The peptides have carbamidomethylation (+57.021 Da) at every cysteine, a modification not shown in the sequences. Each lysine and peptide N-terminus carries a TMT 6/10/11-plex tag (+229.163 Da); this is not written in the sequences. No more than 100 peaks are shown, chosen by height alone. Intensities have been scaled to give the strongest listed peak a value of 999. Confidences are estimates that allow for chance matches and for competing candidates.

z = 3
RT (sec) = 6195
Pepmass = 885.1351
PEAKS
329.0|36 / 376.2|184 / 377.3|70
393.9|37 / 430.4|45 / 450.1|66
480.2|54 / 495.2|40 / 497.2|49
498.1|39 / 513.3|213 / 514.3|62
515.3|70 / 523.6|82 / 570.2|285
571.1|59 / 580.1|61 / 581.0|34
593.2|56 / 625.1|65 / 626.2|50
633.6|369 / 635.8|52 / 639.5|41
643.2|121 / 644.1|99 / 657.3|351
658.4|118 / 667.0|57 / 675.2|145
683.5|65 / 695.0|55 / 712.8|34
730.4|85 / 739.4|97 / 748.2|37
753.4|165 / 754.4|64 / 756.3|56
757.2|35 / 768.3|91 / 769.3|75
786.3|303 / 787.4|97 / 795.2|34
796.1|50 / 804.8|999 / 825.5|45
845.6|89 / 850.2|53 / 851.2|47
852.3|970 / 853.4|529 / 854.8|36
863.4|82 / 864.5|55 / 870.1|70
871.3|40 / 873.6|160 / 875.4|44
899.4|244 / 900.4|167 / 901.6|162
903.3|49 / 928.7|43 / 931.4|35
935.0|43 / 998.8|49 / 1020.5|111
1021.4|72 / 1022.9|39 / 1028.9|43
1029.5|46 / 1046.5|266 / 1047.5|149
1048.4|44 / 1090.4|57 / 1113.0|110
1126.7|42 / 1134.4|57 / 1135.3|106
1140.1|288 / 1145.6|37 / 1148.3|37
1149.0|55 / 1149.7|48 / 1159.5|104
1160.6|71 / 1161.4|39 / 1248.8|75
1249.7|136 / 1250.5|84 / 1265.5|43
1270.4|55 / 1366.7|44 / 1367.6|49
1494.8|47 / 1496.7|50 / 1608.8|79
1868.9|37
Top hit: SLYCVPANMTQLFLESGHK (99%)
Modifications: only the fixed ones
Precursor error: +0.9 ppm
Cleavages seen: 16 of 18
Organism: Mus musculus
Measured neutral mass: 2652.383 Da
Fragment matches: y1 at 376.2, y2 at 513.3, y3 at 570.2, y4 at 657.3, y5 at 786.3, y6 at 899.4, y7 at 1046.5, y7++ at 523.6, y8 at 1159.5, y10++ at 695.0, y17++ at 1113.0, b2 at 430.4, b3 at 593.2, b4 at 753.4, b5 at 852.3, b7 at 1020.5, b8 at 1134.4, b9 at 1265.5, b9++ at 633.6, b10 at 1366.7, b11 at 1494.8, b12++ at 804.8, y5-H2O at 768.3, y7-NH3 at 1029.5, b6-H2O at 931.4, b10-H2O++ or b10-NH3++ at 675.2, y2 isotope at 514.3, y3 isotope at 571.1, y4 isotope at 658.4, b4 isotope at 754.4, y5 isotope at 787.4, b5 isotope at 853.4, y6 isotope at 900.4, b7 isotope at 1021.4, y7 isotope at 1047.5, y8 isotope at 1160.6

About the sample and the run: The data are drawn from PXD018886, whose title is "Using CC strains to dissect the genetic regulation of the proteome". In terms of species, the sample is from Mus musculus. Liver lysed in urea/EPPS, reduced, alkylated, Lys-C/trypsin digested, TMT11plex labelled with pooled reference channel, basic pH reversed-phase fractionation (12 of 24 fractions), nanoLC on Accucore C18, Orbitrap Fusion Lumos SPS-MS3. Recorded for this sample: material: liver; strain: Collaborative Cross inbred strains (mixed); mixed: 10 Collaborative Cross mice of both sexes plus pooled reference channel. The digesting enzyme was trypsin. Fragmentation was carried out by CID, with Orbitrap Fusion Lumos as the instrument. Fragment tolerance: 0.5 m/z.